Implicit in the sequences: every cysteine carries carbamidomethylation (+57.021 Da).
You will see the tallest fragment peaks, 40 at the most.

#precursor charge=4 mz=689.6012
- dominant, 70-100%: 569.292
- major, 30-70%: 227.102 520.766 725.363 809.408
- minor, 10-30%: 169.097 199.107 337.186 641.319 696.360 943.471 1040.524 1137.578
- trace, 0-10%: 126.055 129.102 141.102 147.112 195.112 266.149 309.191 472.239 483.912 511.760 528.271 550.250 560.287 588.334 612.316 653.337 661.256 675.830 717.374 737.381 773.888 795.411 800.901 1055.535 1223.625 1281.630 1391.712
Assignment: PEPTKKEENEVPAPAPPPEEPSKEK via the M+1 peak
Match confidence: 0.90
Next best: none close
PTMs: none
Formula: C121H192N30O43
Monoisotopic mass: 2753.3760 Da
Share of listed intensity explained: 89%
From protein: Myosin-binding protein C, slow-type (MYBPC1, Q00872)
Protein positions: 2-26
Protein's organism: Homo sapiens
Order not shown by the fragments: P1-E2, P3-V11, P12-A13, P18-E19, P21-E24
Annotated peaks: {"y10²⁺": 569.292, "b13²⁺": 725.363, "b15²⁺": 809.408, "b2": 227.102, "y9²⁺": 520.766, "y9": 1040.524, "a2": 199.107, "y8": 943.471, "internal PAPA": 337.186, "internal PA": 169.097, "b11²⁺": 641.319, "y10": 1137.578, "y1-H2O": 129.102, "internal PA-CO": 141.102, "y8²⁺": 472.239, "b11": 1281.630, "y5": 588.334, "internal PAP": 266.149, "y14²⁺": 737.381, "y12²⁺": 653.337, "y10-H2O²⁺": 560.287, "internal PP": 195.112, "y1": 147.112, "b15-NH3²⁺": 800.901, "y6": 717.374, "y9-H2O²⁺": 511.760, "b13³⁺": 483.912, "internal PPPEE": 550.250, "b14²⁺": 773.888}

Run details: Organism: Homo sapiens. The sample: method: strong cation exchange fractionation; extract: strong cation exchange peptide fraction; fraction: SCX fraction 4. The protease here was trypsin. Fragmentation method: HCD.